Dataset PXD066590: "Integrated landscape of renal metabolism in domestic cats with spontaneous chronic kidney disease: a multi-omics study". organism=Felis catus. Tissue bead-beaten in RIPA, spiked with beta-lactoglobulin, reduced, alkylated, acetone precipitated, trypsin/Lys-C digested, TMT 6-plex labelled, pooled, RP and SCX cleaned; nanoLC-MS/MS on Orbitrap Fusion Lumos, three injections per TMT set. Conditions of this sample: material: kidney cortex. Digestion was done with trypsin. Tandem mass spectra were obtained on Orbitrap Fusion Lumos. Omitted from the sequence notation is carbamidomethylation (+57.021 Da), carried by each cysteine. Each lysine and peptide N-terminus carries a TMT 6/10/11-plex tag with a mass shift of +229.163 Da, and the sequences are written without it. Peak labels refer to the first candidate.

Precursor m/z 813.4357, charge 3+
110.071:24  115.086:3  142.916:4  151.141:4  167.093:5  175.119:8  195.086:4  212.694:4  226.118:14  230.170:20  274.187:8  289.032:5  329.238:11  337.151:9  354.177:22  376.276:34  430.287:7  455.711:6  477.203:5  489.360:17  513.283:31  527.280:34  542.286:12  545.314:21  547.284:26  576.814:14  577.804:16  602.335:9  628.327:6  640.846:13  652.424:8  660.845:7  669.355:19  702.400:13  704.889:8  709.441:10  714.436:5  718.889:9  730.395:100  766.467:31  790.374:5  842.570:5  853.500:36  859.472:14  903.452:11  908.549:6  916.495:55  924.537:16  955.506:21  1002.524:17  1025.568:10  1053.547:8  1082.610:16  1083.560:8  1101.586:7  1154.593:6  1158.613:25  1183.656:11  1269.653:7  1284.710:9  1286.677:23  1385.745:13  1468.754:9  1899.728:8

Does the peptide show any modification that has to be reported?
No, none to report.

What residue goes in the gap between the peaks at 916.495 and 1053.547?
Spacing 137.052 -> histidine (H), residue mass 137.059.

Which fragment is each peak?
175.12 = y1 +R | 274.19 = y2 +V | 547.28 = y5 +GSE | 790.37 = y7 +QD | 903.45 = y8 +L | 1002.52 = y9 +V | 1101.59 = y10 +V | 1158.61 = y11 +G | 1286.68 = y12 +Q | 1385.75 = y13 +V | 329.24 = b1 +V | 859.47 = b6 | 916.50 = b7 +G | 1053.55 = b8 +H | 527.28 = b8^2 | 576.81 = b9^2 +V | 640.85 = b10^2 +Q | 669.36 = b11^2 +G | 718.89 = b12^2 +V | 1269.65 = y12-17 | 660.85 = b11-17^2 | 110.07 = H immonium | 230.17 = tag ion

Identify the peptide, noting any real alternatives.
{"VQVSSEGHVQGVVLQDGSEVR": "firm"}

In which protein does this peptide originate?
Pyridine nucleotide-disulfide oxidoreductase domain-containing protein 2 (PYROXD2, A0ABI7YAR8), residues 314 to 334.

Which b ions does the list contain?
b1, b6, b7, b8, b9, b10, b11 and b12.